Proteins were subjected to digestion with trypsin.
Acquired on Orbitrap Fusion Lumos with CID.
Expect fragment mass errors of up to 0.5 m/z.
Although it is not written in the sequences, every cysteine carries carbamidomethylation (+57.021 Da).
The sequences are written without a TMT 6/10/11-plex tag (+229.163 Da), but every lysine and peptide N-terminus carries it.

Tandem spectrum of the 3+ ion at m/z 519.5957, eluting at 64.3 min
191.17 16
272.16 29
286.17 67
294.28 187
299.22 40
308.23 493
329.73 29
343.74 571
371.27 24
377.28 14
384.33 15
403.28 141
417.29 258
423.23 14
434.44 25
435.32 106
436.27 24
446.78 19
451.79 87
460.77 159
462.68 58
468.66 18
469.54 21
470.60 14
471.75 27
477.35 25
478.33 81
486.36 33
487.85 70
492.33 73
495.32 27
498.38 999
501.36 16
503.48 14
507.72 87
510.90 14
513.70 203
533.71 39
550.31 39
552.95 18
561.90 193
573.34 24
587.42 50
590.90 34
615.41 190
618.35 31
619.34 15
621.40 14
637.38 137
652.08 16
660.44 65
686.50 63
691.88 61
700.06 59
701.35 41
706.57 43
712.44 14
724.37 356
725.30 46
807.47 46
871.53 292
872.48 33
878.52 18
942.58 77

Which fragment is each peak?
435.32 y3 +LM[Oxidation]R, 550.31 y4 +D, 637.38 y5 +S, 724.37 y6 +S, 871.53 y7 +F, 942.58 y8 +A, 471.75 y8^2, 590.90 y10^2 +TH, 377.28 b1 +F, 478.33 b2 +T, 615.41 b3 +H, 308.23 b3^2, 686.50 b4 +A, 343.74 b4^2, 460.77 b6^2 +FS, 561.90 b8^2 +SD, 618.35 b9^2 +L, 691.88 b10^2 +M[Oxidation], 451.79 b6-18^2, 495.32 b7-18^2, 587.42 a3, 417.29 b5^2 or y3-18, 513.70 parent-18^3, 725.30 y6 isotope, 872.48 y7 isotope

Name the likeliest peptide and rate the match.
FTHAFSSDLM[Oxidation]R
Confidence: very strong, 99%

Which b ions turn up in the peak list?
b1, b2, b3, b4, b6, b8, b9 and b10.

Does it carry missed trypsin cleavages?
Missed sites: 0.